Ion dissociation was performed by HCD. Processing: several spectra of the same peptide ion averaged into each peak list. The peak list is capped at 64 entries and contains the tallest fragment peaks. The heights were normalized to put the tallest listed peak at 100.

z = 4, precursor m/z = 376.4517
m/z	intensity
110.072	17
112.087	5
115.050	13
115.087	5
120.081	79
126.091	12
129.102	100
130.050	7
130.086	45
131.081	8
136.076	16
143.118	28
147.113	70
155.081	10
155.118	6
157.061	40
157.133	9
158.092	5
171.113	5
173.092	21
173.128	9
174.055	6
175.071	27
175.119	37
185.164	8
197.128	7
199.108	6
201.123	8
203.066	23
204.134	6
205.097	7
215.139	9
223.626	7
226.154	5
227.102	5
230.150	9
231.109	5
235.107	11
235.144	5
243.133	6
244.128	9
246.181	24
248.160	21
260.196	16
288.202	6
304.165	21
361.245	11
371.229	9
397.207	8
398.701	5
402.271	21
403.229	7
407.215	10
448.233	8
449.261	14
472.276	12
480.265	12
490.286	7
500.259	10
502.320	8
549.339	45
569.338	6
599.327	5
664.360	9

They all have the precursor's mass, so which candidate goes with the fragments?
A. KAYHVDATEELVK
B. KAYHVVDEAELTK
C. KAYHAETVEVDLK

Final answer: B, KAYHVVDEAELTK.

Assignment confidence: secure
Labelled peaks: 147.113: y1 +K, 248.160: y2 +T, 361.245: y3 +L, 490.286: y4 +E, 500.259: b4, 599.327: b5 +V, 407.215: b7^2 +VD, 129.102: y1-18, 130.086: y1-17, 230.150: y2-18, 472.276: y4-18, 398.701: b7-17^2, 110.072: immonium H, 136.076: immonium Y